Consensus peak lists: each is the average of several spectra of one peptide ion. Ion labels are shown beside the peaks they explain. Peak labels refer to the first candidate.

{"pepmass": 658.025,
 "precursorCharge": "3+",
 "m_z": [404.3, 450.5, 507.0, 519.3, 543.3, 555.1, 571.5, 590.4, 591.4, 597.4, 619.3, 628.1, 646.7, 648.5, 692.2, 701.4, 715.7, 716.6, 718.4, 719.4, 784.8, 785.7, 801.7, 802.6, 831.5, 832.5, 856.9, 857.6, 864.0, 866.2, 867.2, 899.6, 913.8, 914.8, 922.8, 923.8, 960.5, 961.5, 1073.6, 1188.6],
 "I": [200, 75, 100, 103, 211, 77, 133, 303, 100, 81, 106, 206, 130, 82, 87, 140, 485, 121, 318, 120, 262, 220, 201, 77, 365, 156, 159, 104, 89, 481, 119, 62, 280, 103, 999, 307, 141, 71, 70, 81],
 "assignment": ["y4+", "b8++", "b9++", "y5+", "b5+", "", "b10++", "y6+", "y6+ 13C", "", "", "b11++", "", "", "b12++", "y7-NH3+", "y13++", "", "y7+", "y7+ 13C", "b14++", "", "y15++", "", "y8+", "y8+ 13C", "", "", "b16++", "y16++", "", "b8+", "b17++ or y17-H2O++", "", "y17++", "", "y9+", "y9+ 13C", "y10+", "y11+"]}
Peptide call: KLEGDLKDLELQADSAVK 99%
Modified residues: none
Order taken from the database: G4-D5, L6-K7, S15-A16, V17-K18

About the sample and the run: The sample under study is from Rattus norvegicus. The method of fragmentation was CID. Expect fragment mass errors of up to 0.5 m/z.